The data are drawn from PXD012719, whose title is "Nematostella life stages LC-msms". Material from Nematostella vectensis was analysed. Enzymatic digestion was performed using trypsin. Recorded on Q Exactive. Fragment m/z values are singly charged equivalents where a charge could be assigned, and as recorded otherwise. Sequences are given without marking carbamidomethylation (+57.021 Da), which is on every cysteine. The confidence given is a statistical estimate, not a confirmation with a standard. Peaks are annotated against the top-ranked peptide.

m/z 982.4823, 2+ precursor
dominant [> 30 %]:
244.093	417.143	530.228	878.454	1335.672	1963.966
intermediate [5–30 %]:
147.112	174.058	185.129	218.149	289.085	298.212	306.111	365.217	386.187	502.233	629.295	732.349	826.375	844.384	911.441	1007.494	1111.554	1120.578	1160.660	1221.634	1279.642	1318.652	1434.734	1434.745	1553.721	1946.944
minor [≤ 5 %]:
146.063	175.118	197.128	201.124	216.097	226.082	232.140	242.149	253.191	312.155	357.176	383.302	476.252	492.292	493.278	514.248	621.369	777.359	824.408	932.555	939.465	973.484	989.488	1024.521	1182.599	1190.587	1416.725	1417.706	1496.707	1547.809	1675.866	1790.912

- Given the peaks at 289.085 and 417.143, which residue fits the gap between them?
  Observed difference: 128.058. Matching residue: glutamine (Q). Residue mass: 128.059.

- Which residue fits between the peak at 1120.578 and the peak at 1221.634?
  Observed difference: 101.056. Matching residue: threonine (T). Residue mass: 101.048.

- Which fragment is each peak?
  y1 147.112, y2 218.149, y3 365.217, y4 493.278, y5 621.369, y7 878.454, y8 1007.494, y9 1120.578, y10 1221.634, y11 1335.672, y12 1434.745, y13 1547.809, y14 1675.866, y15 1790.912, b1 174.058, b2 289.085, b3 417.143, b4 530.228, b5 629.295, b7 844.384, y2-NH3 201.124, y4-NH3 476.252, y8-H2O 989.488, y11-NH3 1318.652, y12-H2O 1416.725, y12-NH3 1417.706, b7-H2O 826.375, b8-H2O 939.465, a1 146.063, a4 502.233, precursor-H2O 2+ 973.484, precursor 1963.966, internal NT 216.097, internal QI 242.149, internal DQ 244.093, internal DQI 357.176, internal PCK 386.187, internal PCKQFA 732.349

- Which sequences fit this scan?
  1. (ac)-MDQIVNTLEPCKQFAK: 99%

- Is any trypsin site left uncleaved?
  Uncut after K12; total 1.

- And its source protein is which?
  Protein transport protein Sec61 subunit gamma (NEMVEDRAFT_v1g184753, A7S289), residues 1 to 16.

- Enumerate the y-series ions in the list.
  y1, y2, y3, y4, y5, y7, y8, y9, y10, y11, y12, y13, y14 and y15.